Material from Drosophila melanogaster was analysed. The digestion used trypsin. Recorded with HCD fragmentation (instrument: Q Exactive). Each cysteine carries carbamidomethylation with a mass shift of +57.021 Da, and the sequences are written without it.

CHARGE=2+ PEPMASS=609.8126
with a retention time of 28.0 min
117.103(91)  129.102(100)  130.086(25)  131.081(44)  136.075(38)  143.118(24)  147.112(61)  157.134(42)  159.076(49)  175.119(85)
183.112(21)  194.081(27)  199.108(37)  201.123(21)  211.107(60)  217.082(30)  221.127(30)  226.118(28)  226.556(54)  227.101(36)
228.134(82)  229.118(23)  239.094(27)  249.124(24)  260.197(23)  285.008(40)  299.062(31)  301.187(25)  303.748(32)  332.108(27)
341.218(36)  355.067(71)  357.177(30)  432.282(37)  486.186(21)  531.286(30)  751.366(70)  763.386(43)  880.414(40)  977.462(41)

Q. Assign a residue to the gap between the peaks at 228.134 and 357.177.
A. A residue mass of 129.043, that of glutamate (E), matches the observed gap of 129.043.

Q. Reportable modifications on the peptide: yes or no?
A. No reportable modification.

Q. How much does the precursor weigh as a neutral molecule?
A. In daltons, 1217.611, from (m/z − 1.00728) × 2.

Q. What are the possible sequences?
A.
* VQEVSEDTALK (high, 99%)

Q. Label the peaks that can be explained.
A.
147.112 → y1
260.197 → y2
432.282 → y4
763.386 → y7
228.134 → b2
357.177 → b3
129.102 → y1-H2O
130.086 → y1-NH3
211.107 → b2-NH3
332.108 → internal-SED

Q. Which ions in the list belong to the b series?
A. b2 and b3.